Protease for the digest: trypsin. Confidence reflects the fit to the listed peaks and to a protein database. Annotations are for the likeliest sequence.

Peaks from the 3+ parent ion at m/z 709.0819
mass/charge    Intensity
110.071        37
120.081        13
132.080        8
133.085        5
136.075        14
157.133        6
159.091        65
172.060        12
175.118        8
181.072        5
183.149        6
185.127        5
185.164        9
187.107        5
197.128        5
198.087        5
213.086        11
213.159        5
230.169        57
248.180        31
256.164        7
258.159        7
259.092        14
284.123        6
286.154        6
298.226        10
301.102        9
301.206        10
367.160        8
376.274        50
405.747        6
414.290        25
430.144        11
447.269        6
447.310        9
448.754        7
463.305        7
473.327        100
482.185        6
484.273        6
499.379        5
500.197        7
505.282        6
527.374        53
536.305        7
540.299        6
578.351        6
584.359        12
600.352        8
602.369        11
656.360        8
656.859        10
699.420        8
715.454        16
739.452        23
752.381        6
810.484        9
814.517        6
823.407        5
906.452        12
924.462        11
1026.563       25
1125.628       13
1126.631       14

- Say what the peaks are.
  y1 +K[TMT6plex] 376.274
y2 +P 473.327
y3 +E 602.369
y4 +I 715.454
y5 +V 814.517
b1 +[TMT6plex]-A 301.206
b2 +L 414.290
b3 +L 527.374
b5 +PD 739.452
b6 +A 810.484
b8 +TD 1026.563
b9 +V 1125.628
y3-18 584.359
a3 499.379
VI-28 internal 185.164
PD internal 213.086
VI internal 213.159
VW-28 internal 258.159
PDA internal 284.123
VW internal 286.154
PDATD internal 500.197
W immonium 159.091
whole tag 230.169
b9 iso1 1126.631

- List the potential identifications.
  1. [TMT6plex]-ALLPDATDVWVIEPK[TMT6plex] [99%]

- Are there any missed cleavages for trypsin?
  No, none.

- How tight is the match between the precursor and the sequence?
  Since the calculated m/z is 709.0818, the error works out to +0.1 ppm.

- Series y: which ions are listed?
  y1, y2, y3, y4 and y5.